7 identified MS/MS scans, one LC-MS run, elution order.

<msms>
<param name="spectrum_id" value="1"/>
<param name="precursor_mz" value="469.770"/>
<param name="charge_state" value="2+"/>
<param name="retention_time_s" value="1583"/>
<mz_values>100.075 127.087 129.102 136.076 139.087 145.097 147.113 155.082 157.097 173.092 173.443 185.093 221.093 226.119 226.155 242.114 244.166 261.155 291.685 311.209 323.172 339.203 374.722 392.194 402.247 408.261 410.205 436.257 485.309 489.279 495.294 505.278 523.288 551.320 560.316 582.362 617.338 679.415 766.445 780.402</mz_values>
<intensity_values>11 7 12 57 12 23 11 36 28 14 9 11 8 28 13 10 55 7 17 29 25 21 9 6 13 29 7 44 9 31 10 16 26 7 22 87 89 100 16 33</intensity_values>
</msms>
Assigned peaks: {"y1-H2O": 129.102, "a2": 145.097, "y1": 147.113, "b2-H2O": 155.082, "b2": 173.092, "int. PGA": 226.119, "y2-H2O": 226.155, "b3-H2O": 242.114, "y2": 244.166, "y6^2": 291.685, "int. PPGA": 323.172, "int. PGAI": 339.203, "y8-H2O^2": 374.722, "int. PPGAI": 436.257, "y5": 485.309, "y6": 582.362, "y7": 679.415, "y8": 766.445}
Ranked matches:
1. ATSPPGAIPK [high, 99%]

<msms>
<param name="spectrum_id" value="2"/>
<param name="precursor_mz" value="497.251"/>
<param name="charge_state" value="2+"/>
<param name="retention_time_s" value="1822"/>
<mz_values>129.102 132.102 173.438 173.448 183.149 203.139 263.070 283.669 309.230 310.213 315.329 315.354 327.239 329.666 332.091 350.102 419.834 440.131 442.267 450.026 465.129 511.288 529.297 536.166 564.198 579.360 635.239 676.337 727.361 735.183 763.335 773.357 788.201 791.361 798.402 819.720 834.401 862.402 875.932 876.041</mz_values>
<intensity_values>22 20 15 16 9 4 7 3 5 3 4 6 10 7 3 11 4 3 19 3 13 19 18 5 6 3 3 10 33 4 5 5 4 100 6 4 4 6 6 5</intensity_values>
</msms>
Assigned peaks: {"y1": 132.102, "y2": 203.139, "int. M(ox)D": 263.070, "b3-H2O": 309.230, "b3-NH3": 310.213, "b3": 327.239, "b6-H2O^2": 329.666, "int. DSM(ox)-H2O": 332.091, "int. DSM(ox)": 350.102, "b4": 442.267, "int. DSM(ox)D": 465.129, "b5-H2O": 511.288, "b5": 529.297, "b6": 676.337, "b7-CH4SO": 727.361, "b7-H2O": 773.357, "b7": 791.361, "b8-CH4SO": 798.402, "a8": 834.401, "b8": 862.402}
Ranked matches:
1. KVVDSM(ox)DAL [high, 99%]

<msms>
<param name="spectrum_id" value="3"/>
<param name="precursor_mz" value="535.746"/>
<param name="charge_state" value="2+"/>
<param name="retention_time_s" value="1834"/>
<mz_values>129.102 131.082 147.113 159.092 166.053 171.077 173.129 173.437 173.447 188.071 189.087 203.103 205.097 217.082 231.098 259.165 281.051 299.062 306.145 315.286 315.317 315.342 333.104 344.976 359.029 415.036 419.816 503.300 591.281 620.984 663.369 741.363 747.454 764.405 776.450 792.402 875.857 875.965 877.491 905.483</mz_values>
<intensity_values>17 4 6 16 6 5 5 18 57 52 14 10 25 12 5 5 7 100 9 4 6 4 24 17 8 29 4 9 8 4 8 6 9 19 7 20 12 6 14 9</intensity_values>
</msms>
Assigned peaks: {"Imm-W": 159.092, "a2": 189.087, "y1": 205.097, "b2": 217.082, "y2": 306.145, "b5": 591.281}
Ranked matches:
1. SEM(ox)KVSSTW [fairly high, 90%]

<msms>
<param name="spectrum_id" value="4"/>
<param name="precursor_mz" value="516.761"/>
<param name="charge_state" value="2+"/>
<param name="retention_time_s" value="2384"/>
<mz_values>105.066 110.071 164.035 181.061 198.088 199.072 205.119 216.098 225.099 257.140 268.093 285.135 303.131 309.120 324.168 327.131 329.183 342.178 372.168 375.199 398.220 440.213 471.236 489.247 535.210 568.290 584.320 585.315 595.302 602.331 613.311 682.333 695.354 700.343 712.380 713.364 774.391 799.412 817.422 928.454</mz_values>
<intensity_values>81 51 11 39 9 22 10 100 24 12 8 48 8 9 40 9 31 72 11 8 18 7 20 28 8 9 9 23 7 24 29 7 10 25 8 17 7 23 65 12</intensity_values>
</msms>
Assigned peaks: {"Imm-H": 110.071, "b2-H2O": 198.088, "b2-NH3": 199.072, "y2": 205.119, "b2": 216.098, "int. HS": 225.099, "int. FH-CO": 257.140, "int. FH": 285.135, "b3": 303.131, "y3-H2O": 324.168, "int. SQL": 329.183, "y3": 342.178, "int. FHS": 372.168, "int. LFH": 398.220, "y4-H2O": 471.236, "y4": 489.247, "y5-H2O": 584.320, "y5": 602.331, "y6-H2O": 712.380, "y6-NH3": 713.364, "y7-H2O": 799.412, "y7": 817.422, "y8-NH3": 928.454}
Ranked matches:
1. SQSQLFHSV [high, 99%]

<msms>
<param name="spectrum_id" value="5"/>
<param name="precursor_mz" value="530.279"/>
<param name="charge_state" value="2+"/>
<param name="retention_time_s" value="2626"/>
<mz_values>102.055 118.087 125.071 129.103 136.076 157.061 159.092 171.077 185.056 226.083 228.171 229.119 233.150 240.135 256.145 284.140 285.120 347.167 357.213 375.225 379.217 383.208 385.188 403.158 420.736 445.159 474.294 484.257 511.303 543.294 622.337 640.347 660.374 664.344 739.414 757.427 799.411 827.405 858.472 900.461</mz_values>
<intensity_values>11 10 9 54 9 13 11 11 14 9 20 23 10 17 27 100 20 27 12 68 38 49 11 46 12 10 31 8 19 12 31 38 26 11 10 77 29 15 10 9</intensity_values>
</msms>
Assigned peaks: {"Imm-E": 102.055, "y1": 118.087, "Imm-W": 159.092, "b2-NH3": 185.056, "y2-H2O": 229.119, "b3-H2O": 285.120, "y3-H2O": 357.213, "y3": 375.225, "y6^2": 379.217, "int. PWV": 383.208, "int. TPW": 385.188, "y7-H2O^2": 420.736, "y4": 474.294, "int. TPWV": 484.257, "int. PWVK": 511.303, "int. WVKE": 543.294, "int. PWVKE": 640.347, "y5": 660.374, "y6-H2O": 739.414, "y6": 757.427, "y7": 858.472}
Ranked matches:
1. NSTPWVKEV [high, 99%]

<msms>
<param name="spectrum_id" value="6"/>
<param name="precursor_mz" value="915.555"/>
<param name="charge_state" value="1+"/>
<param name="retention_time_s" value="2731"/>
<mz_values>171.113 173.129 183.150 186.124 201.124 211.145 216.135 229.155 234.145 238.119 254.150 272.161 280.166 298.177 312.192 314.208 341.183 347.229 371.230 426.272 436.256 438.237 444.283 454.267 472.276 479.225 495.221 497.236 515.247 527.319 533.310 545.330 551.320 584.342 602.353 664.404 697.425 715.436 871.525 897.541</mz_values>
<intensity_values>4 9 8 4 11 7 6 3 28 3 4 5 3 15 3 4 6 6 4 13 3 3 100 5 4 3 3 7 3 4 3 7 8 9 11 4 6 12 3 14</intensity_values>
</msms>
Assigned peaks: {"int. LG": 171.113, "a2": 173.129, "int. PL-CO": 183.150, "b2": 201.124, "int. PL": 211.145, "y2-H2O": 216.135, "y2": 234.145, "int. LGT-H2O": 254.150, "int. LGT": 272.161, "int. PLS-H2O": 280.166, "int. PLS": 298.177, "int. TPL": 312.192, "b3": 314.208, "y3": 347.229, "b4": 371.230, "y4-H2O": 426.272, "y4": 444.283, "b5-H2O": 454.267, "b5": 472.276, "y5-H2O": 527.319, "y5": 545.330, "b6-H2O": 551.320, "y6-H2O": 584.342, "y6": 602.353, "b7-H2O": 664.404, "y7-H2O": 697.425, "y7": 715.436, "prec-H2O": 897.541}
Ranked matches:
1. SILGTPLSK [high, 99%]

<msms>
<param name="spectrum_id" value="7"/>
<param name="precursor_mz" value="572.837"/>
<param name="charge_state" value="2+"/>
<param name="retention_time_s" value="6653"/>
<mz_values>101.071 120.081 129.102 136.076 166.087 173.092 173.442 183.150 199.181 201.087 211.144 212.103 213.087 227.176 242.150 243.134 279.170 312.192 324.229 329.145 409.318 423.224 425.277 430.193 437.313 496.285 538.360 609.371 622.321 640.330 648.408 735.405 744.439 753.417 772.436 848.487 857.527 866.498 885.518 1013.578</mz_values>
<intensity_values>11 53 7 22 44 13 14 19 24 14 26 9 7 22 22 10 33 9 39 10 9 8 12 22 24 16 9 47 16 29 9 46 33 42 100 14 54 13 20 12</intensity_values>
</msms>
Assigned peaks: {"Imm-Q": 101.071, "Imm-F": 120.081, "y1": 166.087, "a2": 173.092, "b2": 201.087, "y2": 279.170, "int. TPI": 312.192, "int. PIL": 324.229, "b3": 329.145, "int. TPIL": 425.277, "b4": 430.193, "int. PILL": 437.313, "b6-H2O": 622.321, "b6": 640.330, "b7-H2O": 735.405, "b7": 753.417, "b8-H2O": 848.487, "b8": 866.498}
Ranked matches:
1. AEQTPILLLF [high, 99%]

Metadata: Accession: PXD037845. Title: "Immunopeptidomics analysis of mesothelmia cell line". Sample from Homo sapiens. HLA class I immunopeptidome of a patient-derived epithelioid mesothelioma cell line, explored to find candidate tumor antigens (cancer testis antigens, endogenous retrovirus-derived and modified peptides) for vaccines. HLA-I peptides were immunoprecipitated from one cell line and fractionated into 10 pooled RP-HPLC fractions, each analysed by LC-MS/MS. Digestion enzyme: none used. The measurements were made on Orbitrap Fusion.